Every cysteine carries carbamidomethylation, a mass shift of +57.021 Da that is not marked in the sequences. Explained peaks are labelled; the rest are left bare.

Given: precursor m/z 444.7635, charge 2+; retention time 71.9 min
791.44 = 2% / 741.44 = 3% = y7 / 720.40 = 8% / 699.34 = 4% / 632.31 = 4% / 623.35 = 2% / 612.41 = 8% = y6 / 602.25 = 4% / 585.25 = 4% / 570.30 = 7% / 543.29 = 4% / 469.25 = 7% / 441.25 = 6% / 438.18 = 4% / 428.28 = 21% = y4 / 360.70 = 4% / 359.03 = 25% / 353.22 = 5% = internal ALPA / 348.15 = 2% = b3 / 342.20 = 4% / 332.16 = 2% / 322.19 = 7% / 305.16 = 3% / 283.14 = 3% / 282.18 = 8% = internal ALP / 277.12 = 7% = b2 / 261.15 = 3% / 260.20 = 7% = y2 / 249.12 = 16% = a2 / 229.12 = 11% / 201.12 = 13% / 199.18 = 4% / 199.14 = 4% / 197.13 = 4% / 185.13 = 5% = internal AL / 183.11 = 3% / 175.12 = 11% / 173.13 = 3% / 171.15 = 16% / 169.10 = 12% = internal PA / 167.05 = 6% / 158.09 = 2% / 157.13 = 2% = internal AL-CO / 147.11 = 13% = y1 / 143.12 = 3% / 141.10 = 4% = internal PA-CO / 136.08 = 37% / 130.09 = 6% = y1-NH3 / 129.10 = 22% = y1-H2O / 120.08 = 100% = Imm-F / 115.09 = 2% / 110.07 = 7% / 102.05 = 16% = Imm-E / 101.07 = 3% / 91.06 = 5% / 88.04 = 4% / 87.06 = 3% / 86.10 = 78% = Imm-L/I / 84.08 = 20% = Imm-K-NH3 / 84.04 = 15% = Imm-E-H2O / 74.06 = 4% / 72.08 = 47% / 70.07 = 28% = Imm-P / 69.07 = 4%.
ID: FEALPAIK
How sure: 99%
Theoretical neutral mass: 887.5117 Da | Cleavages seen: 6 of 7 | Neutral mass: 887.512 Da | Stretches of unproven order: P5-A6

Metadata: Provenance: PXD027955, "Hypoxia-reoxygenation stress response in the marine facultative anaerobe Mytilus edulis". The sample analysed here came from Mytilus edulis. Conditions of this sample: material: digestive gland mitochondria; extract: phosphoprotein enrichment; treatment: normoxic control. Peptides were produced with trypsin as the protease. The data come from Q Exactive.